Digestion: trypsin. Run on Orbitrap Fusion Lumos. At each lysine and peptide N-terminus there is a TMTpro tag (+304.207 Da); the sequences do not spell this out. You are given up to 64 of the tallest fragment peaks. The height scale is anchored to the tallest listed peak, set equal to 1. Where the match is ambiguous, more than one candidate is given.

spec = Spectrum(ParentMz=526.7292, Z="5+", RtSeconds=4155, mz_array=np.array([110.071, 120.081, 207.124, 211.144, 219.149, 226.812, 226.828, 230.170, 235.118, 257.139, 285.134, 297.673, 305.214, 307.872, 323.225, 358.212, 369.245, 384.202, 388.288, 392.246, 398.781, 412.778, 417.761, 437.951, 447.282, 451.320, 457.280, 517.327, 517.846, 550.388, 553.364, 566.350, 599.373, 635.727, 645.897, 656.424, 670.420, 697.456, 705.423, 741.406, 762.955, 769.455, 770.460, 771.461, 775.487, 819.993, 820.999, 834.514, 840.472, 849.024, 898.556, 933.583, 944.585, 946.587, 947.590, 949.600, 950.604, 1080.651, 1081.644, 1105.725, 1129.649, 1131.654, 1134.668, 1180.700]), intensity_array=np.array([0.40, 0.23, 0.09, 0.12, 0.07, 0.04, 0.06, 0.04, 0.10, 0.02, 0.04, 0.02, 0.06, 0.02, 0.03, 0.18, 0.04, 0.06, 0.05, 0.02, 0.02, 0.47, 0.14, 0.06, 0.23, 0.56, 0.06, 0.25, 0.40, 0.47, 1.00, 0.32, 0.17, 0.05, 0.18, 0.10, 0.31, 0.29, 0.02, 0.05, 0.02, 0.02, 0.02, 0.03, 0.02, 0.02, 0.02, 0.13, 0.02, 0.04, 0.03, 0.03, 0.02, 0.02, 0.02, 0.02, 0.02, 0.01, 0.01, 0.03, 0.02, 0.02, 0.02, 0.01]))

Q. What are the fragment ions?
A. 451.320 y1 +K, 550.388 y2 +V, 697.456 y3 +F, 834.514 y4 +H, 417.761 y4++, 933.583 y5 +V, 1080.651 y6 +F, 645.897 y8++ +PL, 762.955 y10++ +PH, 392.246 b1 +S, 412.778 b2++ +K, 517.846 b4++ +PL, 1105.725 b5 +A, 553.364 b5++, 670.420 b7++ +PH, 447.282 b7+++, 775.487 b9++ +PL, 517.327 b9+++, 849.024 b10++ +F, 566.350 b10+++, 898.556 b11++ +V, 599.373 b11+++, 1081.644 b14-NH3++, 207.124 internal PH-CO, 211.144 internal PL, 235.118 internal PH, 257.139 internal HF-CO, 285.134 internal HF, 358.212 internal PLF, 384.202 internal FVH, 457.280 internal PLFV, 741.406 internal PLFVHF, 110.071 immonium H, 120.081 immonium F, 305.214 whole tag

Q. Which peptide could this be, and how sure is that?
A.
1. SKPLAPHPLFVHFVK	firm, 99%

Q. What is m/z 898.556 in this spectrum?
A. Peak m/z 898.556 -> b11++: the first 11 residues (SKPLAPHPLFV), charge 2+.